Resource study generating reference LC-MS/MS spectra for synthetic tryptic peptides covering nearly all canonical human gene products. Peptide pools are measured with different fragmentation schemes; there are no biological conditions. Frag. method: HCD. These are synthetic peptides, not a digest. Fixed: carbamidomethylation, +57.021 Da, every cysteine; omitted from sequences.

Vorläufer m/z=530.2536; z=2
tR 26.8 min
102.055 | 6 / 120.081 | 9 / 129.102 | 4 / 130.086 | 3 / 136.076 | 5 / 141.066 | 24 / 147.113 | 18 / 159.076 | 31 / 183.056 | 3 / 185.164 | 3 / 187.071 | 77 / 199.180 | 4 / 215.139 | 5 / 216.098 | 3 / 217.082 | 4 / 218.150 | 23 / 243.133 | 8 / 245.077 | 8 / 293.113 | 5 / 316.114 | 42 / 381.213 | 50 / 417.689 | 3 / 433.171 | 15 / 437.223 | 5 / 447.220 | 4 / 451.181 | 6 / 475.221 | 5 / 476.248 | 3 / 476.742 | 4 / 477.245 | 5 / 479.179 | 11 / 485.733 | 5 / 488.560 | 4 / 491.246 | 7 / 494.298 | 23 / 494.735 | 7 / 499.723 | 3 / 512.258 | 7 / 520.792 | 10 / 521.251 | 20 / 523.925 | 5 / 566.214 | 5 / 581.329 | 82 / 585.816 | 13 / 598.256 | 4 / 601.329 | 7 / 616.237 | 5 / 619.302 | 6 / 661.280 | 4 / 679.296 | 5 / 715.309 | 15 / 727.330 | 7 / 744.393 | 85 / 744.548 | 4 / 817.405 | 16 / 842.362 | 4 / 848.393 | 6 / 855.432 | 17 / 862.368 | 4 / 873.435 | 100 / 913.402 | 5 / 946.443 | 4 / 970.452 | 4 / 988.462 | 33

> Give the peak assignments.
- 873.44: y7
- 744.39: y6
- 581.33: y5
- 187.07: b2
- 381.21: y3
- 316.11: b3
- 988.46: y8
- 159.08: a2
- 494.30: y4
- 218.15: y2
- 521.25: p-H2O^2+
- 147.11: y1
- 855.43: y7-H2O
- 479.18: b4
- 245.08: DE internal
- 494.74: y8^2+
- 102.06: imm. E
- 451.18: a4
- 437.22: y7^2+
- 293.11: EY internal
- 566.21: b5
- 913.40: b8
- 679.30: b6
- 136.08: imm. Y
- 485.73: y8-H2O^2+
- 661.28: b6-H2O
- 842.36: b7
- 217.08: DE-CO internal
- 970.45: y8-H2O
- 129.10: y1-H2O
- 130.09: y1-NH3

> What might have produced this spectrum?
ADEYSLYAK
Probability: 99%
Not ruled out: none

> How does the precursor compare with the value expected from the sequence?
The calculated m/z is 530.2533, so the error is +0.6 ppm.